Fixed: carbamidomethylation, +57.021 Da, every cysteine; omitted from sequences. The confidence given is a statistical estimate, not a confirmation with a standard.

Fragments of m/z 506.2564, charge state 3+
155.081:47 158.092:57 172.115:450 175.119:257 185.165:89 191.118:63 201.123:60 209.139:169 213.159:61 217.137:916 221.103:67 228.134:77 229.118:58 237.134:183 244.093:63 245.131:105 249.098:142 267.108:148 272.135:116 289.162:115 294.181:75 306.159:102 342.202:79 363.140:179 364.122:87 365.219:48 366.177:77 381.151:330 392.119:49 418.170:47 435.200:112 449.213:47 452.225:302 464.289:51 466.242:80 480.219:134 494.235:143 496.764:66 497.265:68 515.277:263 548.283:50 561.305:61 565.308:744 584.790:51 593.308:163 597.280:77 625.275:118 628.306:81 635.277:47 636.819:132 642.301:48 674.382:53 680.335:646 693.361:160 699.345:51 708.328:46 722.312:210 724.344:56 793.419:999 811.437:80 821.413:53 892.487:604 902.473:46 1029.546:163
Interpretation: MLNEHVIDLYNR (prob. 99%)
Monoisotopic mass: 1515.7504 Da; Precursor mass error: -2.0 ppm; Share of listed intensity explained: 78%; Cleavages seen: 10 of 11; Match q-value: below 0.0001; Protein's organism: Ruegeria pomeroyi; Residues the ladder does not order: N3-E4
Annotation:
155.081 47 ?
158.092 57 y1-NH3
172.115 450 ?
175.119 257 y1
185.165 89 internal VI-CO
191.118 63 ?
201.123 60 internal ID-CO
209.139 169 internal HV-CO
213.159 61 internal VI
217.137 916 a2
221.103 67 ?
228.134 77 internal LN
229.118 58 internal ID
237.134 183 internal HV
244.093 63 internal NE
245.131 105 b2
249.098 142 internal EH-H2O
267.108 148 internal EH
272.135 116 y2-NH3
289.162 115 y2
294.181 75 ?
306.159 102 ?
342.202 79 internal IDL
363.140 179 internal NEH-H2O
364.122 87 ?
365.219 48 ?
366.177 77 internal EHV
381.151 330 internal NEH
392.119 49 ?
418.170 47 ?
435.200 112 y3-NH3
449.213 47 ?
452.225 302 y3
464.289 51 ?
466.242 80 ?
480.219 134 internal NEHV
494.235 143 internal LNEH
496.764 66 ?
497.265 68 ?
515.277 263 y8^2
548.283 50 y4-NH3
561.305 61 ?
565.308 744 y4
584.790 51 ?
593.308 163 ?
597.280 77 a5
625.275 118 b5
628.306 81 y10-NH3^2
635.277 47 ?
636.819 132 y10^2
642.301 48 ?
674.382 53 ?
680.335 646 y5
693.361 160 y11^2
699.345 51 ?
708.328 46 ?
722.312 210 ?
724.344 56 b6
793.419 999 y6
811.437 80 ?
821.413 53 ?
892.487 604 y7
902.473 46 ?
1029.546 163 y8

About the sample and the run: The study's record names Alteromonas macleodii and Ruegeria pomeroyi DSS-3. Conditions of this sample: strain: DSS-3; material: cells; medium: acetate. Proteins were cut into peptides with trypsin. Note that the instrument was Orbitrap Fusion.